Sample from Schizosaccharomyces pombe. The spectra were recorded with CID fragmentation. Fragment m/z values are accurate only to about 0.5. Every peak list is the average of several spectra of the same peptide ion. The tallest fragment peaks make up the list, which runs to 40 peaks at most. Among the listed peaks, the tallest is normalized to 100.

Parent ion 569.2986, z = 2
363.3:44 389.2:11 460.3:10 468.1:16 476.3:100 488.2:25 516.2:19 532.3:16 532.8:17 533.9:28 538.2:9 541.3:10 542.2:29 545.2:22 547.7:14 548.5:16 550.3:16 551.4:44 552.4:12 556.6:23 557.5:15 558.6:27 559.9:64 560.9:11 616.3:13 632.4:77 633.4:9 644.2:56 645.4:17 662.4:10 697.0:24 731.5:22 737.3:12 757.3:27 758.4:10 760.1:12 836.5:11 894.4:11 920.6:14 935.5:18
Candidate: ENYVGVISTR
How sure: secure, 99%
Modifications: none | Calculated monoisotopic mass: 1136.5826 Da | Explained intensity: 48% | From protein: [Pyruvate dehydrogenase (acetyl-transferring)] kinase, mitochondrial (pkp1, Q9P6P9) | Location: 234-243 | Order not shown by the fragments: E1-N2, G5-V6, S8-R10
What each peak is:
y(4) 476.3
y(6) 632.4
precursor-H2O++ 559.9
b(6)-H2O 644.2
y(3) 363.3
b(4)-H2O 488.2
b(5)-H2O 545.2
y(7) 731.5
y(8) 894.4
b(3)-H2O 389.2
b(6) 662.4
y(6) iso1 633.4